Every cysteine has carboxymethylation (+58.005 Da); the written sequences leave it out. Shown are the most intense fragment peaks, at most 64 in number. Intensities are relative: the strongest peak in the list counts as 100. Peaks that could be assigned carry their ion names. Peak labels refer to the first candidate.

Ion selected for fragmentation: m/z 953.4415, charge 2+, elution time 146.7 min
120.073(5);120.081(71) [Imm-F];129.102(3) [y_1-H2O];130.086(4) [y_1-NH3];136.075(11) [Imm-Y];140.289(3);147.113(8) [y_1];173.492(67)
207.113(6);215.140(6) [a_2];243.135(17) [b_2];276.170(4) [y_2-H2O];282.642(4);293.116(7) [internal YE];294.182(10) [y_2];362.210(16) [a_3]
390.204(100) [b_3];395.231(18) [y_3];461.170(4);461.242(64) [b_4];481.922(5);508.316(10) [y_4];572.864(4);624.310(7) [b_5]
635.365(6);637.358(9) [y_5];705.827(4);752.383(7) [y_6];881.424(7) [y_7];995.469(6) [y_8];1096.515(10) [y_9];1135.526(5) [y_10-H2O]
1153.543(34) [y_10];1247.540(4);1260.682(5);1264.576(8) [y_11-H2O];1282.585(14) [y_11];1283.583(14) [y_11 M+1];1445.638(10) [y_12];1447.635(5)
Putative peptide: (fo)-TLFAYEGTNEDELTFK - very likely
PTMs: formylation on the N-terminus | Calculated monoisotopic mass: 1904.8680 Da | Explained intensity: 80% | Protein match: CD2-associated protein (CD2AP, Q9Y5K6) | Residues: 276-291 | Protein's organism: Homo sapiens | Observed mass: 1904.868 Da | Stretches of unproven order: T1-L2

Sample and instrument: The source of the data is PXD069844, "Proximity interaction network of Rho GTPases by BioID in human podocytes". Taxonomy: Homo sapiens. BioID proximity labelling in immortalized human podocytes with BirA-tagged RhoA, Rac1 and Cdc42 baits. Baits cover wild-type, nucleotide-free and constitutively active forms to map interactors of each nucleotide state. Digestion protease: trypsin. Instrument for these spectra: Orbitrap Fusion.